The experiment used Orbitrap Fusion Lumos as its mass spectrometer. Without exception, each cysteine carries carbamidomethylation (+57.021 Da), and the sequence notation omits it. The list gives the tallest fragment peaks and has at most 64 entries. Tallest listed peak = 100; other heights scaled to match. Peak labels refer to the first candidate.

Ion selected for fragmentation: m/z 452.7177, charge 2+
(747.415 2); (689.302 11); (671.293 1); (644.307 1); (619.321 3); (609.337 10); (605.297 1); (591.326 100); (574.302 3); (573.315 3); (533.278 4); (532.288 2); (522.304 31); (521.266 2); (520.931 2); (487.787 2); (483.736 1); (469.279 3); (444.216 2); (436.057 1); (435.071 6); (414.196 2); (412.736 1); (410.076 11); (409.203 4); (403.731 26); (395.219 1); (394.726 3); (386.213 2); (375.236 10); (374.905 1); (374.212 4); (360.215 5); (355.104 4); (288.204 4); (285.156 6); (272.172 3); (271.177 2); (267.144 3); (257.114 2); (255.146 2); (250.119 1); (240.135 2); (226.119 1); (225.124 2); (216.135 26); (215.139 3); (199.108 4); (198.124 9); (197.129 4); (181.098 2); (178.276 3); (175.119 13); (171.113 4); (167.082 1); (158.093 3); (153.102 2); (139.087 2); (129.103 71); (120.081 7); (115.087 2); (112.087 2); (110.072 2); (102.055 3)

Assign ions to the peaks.
175.119: y1 +R, 288.204: y2 +L, 375.236: y3 +S, 522.304: y4 +F, 689.302: y5 +S(+79.97), 409.203: y6²⁺ +K, 216.135: b2 +SK, 158.093: y1-NH3, 271.177: y2-NH3, 591.326: y5-H3PO4, 671.293: y5-H2O, 360.215: y6-H3PO4²⁺, 198.124: b2-H2O, 199.108: b2-NH3, 285.156: b3-H3PO4, 403.731: prec-H3PO4²⁺, 112.087: Imm-R-NH3, 120.081: Imm-F

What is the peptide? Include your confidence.
1. SKS(+79.97)FSLR [confident]